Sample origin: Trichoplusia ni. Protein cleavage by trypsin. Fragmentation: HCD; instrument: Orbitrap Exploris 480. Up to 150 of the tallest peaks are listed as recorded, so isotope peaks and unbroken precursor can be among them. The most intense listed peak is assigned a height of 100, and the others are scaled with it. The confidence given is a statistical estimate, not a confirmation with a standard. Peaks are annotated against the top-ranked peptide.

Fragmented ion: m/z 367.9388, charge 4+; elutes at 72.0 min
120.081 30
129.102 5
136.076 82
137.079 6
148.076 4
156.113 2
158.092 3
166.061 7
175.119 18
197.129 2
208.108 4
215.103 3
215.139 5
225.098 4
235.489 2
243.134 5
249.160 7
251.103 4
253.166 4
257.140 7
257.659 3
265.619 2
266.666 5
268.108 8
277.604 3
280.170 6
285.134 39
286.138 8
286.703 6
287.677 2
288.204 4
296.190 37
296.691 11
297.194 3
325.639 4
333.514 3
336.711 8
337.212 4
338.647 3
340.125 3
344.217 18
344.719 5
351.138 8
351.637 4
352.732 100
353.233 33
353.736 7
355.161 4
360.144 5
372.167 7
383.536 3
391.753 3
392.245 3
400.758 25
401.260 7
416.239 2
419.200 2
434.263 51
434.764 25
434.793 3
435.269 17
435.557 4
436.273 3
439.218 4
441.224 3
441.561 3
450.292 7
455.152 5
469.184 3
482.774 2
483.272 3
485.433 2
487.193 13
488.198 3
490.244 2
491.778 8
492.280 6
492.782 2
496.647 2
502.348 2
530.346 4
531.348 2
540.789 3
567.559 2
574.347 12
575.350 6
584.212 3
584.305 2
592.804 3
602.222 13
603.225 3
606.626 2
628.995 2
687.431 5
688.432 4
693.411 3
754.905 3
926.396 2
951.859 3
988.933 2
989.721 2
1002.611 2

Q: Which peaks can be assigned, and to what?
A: 120.081 (F immonium); 136.076 (Y immonium); 137.079 (Y immonium M+1); 158.092 (y1-NH3); 175.119 (y1); 225.098 (internal-HS); 235.489 (y5^3+); 257.140 (a2); 285.134 (b2); 286.138 (b2 M+1); 287.677 (y4-NH3^2+); 288.204 (y2); 296.190 (y4^2+); 296.691 (y4^2+ M+1); 297.194 (y4^2+ M+2); 340.125 (internal-HSD); 344.217 (y5-NH3^2+); 344.719 (y5-NH3^2+ M+1); 352.732 (y5^2+); 353.233 (y5^2+ M+1); 353.736 (y5^2+ M+2); 372.167 (b3); 434.263 (y6^2+); 434.764 (y6^2+ M+1); 435.269 (y6^2+ M+2); 441.224 (y10^3+); 441.561 (y10^3+ M+1); 455.152 (internal-HSDD); 469.184 (b4-H2O); 482.774 (y7-H2O^2+); 487.193 (b4); 488.198 (b4 M+1); 491.778 (y7^2+); 492.280 (y7^2+ M+1); 492.782 (y7^2+ M+2); 530.346 (internal-IRFL); 531.348 (internal-IRFL M+1); 574.347 (y4-NH3); 575.350 (y4-NH3 M+1); 584.212 (b5-H2O); 592.804 (y9^2+); 602.222 (b5); 603.225 (b5 M+1); 687.431 (y5-NH3); 688.432 (y5-NH3 M+1)

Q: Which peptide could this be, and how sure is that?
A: FHSDDYIRFLR
ID confidence: 99%
Other contenders: n/a

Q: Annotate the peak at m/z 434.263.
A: The peak at m/z 434.263 is y6^2+: the last 6 residues (YIRFLR), charge 2+.